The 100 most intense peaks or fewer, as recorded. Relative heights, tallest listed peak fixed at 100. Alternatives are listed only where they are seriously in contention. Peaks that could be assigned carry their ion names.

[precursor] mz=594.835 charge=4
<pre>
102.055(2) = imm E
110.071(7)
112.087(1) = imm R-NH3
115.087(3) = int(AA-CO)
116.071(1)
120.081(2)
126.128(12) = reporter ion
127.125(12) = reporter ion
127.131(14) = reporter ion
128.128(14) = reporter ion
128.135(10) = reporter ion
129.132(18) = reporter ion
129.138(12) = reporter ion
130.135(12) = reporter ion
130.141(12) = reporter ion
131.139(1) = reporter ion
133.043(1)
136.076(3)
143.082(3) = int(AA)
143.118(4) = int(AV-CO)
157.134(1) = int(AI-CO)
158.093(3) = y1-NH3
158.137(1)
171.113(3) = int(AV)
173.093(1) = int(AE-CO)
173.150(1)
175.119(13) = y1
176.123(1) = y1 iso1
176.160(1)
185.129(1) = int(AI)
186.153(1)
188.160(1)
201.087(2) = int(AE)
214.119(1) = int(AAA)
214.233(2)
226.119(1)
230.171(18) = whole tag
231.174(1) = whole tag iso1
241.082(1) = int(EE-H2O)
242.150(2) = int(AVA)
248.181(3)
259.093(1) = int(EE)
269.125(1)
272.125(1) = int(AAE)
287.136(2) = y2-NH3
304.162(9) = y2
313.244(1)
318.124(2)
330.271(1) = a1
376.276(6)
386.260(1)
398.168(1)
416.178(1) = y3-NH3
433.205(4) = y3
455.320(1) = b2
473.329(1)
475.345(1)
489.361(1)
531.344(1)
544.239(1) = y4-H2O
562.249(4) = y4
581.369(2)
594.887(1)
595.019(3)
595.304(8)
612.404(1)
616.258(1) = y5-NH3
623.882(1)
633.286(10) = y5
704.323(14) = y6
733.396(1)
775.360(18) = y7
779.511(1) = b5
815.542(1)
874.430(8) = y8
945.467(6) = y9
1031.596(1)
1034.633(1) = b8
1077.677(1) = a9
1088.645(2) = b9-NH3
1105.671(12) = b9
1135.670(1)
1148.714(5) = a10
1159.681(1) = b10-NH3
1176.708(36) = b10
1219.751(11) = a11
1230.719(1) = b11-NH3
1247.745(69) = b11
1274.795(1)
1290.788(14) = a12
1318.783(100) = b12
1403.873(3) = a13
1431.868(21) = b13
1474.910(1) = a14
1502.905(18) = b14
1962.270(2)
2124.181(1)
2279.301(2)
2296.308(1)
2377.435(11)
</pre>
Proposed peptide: K(tmt)PPARPSAAAAAIAVAAAEEER
Certainty: firm
Alternatives: -
Chemical formula: C100[13C]4H175N30[15N]O32
Matched intensity: 88%
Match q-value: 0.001
Species: Homo sapiens

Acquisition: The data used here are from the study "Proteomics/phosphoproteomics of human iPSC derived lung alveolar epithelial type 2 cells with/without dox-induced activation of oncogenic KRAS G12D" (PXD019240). Taxon: Homo sapiens. Sample details: strain: iPSC line with NKX2-1 GFP and SFTPC tdTomato reporters; material: iPSC-derived alveolar epithelial type 2 cells; genotype: doxycycline-inducible KRAS G12D in AAVS1; extract: whole proteome; tmt mix: doxycycline vs vehicle. The proteins underwent trypsin digestion. These spectra were measured on Q Exactive HF-X. Charge deconvolution was applied to those fragments whose charge was readable.